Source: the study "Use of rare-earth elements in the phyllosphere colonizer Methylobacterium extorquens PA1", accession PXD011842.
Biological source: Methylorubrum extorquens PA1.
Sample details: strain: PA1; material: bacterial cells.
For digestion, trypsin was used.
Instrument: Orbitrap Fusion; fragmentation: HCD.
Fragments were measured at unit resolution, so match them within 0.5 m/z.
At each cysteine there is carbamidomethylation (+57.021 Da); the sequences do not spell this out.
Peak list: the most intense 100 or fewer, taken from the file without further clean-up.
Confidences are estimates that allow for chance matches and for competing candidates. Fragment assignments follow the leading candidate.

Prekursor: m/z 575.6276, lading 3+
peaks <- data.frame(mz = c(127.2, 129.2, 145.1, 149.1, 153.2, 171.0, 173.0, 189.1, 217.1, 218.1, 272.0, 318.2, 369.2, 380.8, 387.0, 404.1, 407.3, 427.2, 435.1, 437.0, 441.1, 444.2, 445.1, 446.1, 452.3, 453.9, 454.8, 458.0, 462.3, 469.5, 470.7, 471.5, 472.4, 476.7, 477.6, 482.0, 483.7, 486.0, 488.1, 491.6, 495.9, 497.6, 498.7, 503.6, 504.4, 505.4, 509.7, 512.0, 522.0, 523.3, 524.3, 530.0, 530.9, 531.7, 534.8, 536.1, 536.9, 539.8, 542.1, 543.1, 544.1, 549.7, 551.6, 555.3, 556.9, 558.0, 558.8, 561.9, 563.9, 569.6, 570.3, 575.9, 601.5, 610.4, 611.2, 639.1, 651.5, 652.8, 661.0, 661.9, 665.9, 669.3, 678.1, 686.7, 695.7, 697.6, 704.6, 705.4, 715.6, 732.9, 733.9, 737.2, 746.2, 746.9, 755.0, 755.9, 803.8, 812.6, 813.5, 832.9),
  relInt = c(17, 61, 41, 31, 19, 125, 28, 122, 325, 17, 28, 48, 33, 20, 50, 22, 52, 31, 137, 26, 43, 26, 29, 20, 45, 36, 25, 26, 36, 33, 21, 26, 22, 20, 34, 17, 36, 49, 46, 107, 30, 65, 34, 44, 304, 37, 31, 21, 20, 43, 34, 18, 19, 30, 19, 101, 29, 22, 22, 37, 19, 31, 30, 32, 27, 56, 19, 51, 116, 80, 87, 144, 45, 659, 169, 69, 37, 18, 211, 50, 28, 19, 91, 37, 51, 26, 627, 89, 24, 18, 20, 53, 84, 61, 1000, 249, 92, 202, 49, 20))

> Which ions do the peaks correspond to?
y3 +HGR at 369.2 | y5 +PG at 523.3 | y6 +K at 651.5 | y9++ +TVR at 504.4 | y11++ +PD at 610.4 | y12++ +T at 661.0 | y13++ +S at 704.6 | y14++ +T at 755.0 | y15++ +D at 812.6 | b2 +TD at 217.1 | b3 +T at 318.2 | a2 at 189.1 | precursor-H2O+++ at 569.6

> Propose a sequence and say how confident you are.
TDTSTPDTVRKPGHGR - 0.99

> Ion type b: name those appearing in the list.
b2 and b3.

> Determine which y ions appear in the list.
y3, y5, y6, y9, y11, y12, y13, y14 and y15.